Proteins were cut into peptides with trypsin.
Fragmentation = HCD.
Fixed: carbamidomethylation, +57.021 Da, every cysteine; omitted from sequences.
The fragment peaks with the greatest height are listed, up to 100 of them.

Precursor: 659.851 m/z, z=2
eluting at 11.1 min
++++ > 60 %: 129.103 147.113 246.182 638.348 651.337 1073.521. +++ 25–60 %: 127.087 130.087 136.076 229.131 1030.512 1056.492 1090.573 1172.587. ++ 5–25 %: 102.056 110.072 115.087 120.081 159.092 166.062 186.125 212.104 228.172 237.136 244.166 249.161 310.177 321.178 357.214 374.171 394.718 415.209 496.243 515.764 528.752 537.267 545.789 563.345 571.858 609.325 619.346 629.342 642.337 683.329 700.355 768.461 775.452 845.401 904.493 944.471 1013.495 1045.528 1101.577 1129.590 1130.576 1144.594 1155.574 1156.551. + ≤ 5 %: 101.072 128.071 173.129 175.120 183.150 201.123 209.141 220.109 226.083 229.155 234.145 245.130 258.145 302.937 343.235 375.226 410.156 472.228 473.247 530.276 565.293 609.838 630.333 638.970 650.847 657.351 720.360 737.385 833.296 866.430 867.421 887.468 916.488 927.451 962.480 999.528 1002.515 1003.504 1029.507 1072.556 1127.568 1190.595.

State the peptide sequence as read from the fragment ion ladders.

A neutral mass of 1317.687 Da follows from the precursor at m/z 659.851 with charge 2+.

Here is the y series, read from the C-terminus and starting from water plus a proton (19.018):
y1 147.113: +128.095 = K
y2 246.182: +99.069 = V
y3 375.226: +129.044 = E
y5 619.346: +244.120 = possibly F + P, or L/I + M (order not shown)
y6 775.452: +156.106 = R
y7 904.493: +129.041 = E
y8 1090.573: +186.080 = W
Between the last y ion and the whole peptide (MH+): 228.12 = possibly D + L/I, or E + V (order not shown)

The b ions, taken from the N-terminus, build up from a proton (1.007):
b2 229.131: +228.124 = possibly D + L/I, or E + V (order not shown)
b3 415.209: +186.078 = W
b5 700.355: +285.146 = possibly E + R, or V + W (order not shown)
b7 944.471: +244.116 = possibly F + P, or L/I + M (order not shown)
b8 1073.521: +129.050 = E
b9 1172.587: +99.066 = V
Subtracting water and the last b ion from MH+: 128.10 = K

These singly charged ions give only part of the sequence: [228.124]WER[244.116]EVK.

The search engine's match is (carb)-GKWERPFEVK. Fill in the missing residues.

(carb)-GK weighs 228.122, for the gap of 228.124.
PF weighs 244.121, for the gap of 244.116.
Its calculated mass is 1317.683 Da, and the precursor gives 1317.687.

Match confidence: 0.99
Ion assignments: E immonium 102.06, F immonium 120.08, y(1)-H2O 129.10, y(1)-NH3 130.09, y(1) 147.11, W immonium 159.09, b(2)-NH3 212.10, y(2)-H2O 228.17, b(2) 229.13, y(2)-NH3 229.16, internal PF 245.13, y(2) 246.18, y(5)^2 310.18, y(3)-H2O 357.21, internal PFE 374.17, y(3) 375.23, b(3) 415.21, b(8)-NH3^2 528.75, internal ERPF 530.28, b(8)^2 537.27, y(8)^2 545.79, y(9)^2 609.84, y(5) 619.35, precursor-H2O^2 650.85, precursor-NH3^2 651.34, b(5)-NH3 683.33, b(5) 700.36, y(6) 775.45, y(7)-NH3 887.47, y(7) 904.49, a(7) 916.49, b(7)-NH3 927.45, b(7) 944.47, a(8) 1045.53, b(8)-NH3 1056.49, y(8)-H2O 1072.56, b(8) 1073.52, y(8) 1090.57, a(9) 1144.59, b(9) 1172.59